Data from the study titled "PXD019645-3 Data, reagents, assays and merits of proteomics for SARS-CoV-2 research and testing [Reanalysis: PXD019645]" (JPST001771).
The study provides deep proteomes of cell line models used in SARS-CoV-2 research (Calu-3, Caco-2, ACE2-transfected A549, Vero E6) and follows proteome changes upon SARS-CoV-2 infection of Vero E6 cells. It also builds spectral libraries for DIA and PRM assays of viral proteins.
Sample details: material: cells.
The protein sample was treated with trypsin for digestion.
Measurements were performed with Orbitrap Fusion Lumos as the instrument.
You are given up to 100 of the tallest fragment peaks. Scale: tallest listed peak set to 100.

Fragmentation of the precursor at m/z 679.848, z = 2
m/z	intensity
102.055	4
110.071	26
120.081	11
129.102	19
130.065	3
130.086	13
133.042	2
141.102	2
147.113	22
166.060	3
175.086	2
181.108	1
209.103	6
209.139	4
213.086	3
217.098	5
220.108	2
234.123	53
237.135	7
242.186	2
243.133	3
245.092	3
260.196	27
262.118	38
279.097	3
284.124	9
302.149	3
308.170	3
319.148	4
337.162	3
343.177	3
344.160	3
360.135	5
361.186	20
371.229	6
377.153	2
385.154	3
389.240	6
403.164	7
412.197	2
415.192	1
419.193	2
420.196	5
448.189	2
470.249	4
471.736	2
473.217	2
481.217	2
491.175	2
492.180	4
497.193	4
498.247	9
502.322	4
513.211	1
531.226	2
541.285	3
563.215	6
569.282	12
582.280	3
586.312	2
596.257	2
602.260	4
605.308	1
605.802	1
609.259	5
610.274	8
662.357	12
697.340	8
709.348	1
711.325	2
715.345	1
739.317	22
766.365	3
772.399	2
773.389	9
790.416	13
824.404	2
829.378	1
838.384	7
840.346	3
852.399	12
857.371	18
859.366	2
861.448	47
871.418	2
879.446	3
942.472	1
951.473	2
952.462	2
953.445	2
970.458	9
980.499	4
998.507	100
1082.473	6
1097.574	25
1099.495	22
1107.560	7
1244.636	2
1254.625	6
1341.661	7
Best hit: NFVHAQC[+57.0215]LELK
Certainty: 0.99
Modifications: carbamidomethylation on C7; Elemental formula: C60H95N17O17S; Theoretical neutral mass: 1357.6813 Da; Cleavages seen: 10 of 10; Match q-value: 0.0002; Measured neutral mass: 1357.681 Da; Order not shown by the fragments: none
Assigned peaks: 102.055 (E immonium); 110.071 (H immonium); 120.081 (F immonium); 129.102 (y1-H2O); 130.086 (y1-NH3); 133.042 (C(cam) immonium); 147.113 (y1); 181.108 (int HA-CO); 209.103 (int HA); 209.139 (int VH-CO); 234.123 (a2); 237.135 (int VH); 242.186 (y2-H2O); 243.133 (int LE); 245.092 (b2-NH3); 260.196 (y2); 262.118 (b2); 308.170 (int VHA); 337.162 (int HAQ); 343.177 (b3-H2O); 344.160 (b3-NH3); 360.135 (int AQC[+57.0215]); 361.186 (b3); 371.229 (y3-H2O); 385.154 (int C[+57.0215]LE-H2O); 389.240 (y3); 403.164 (int C[+57.0215]LE); 470.249 (a4); 473.217 (int AQC[+57.0215]L); 481.217 (b4-NH3); 497.193 (int HAQC[+57.0215]); 498.247 (b4); 502.322 (y4); 531.226 (int QC[+57.0215]LE); 541.285 (a5); 569.282 (b5); 662.357 (y5); 697.340 (b6); 772.399 (y6-H2O); 773.389 (y6-NH3); 790.416 (y6); 829.378 (a7); 840.346 (b7-NH3); 857.371 (b7); 861.448 (y7); 970.458 (b8); 980.499 (y8-H2O); 998.507 (y8); 1082.473 (b9-NH3); 1097.574 (y9); 1099.495 (b9); 1244.636 (y10)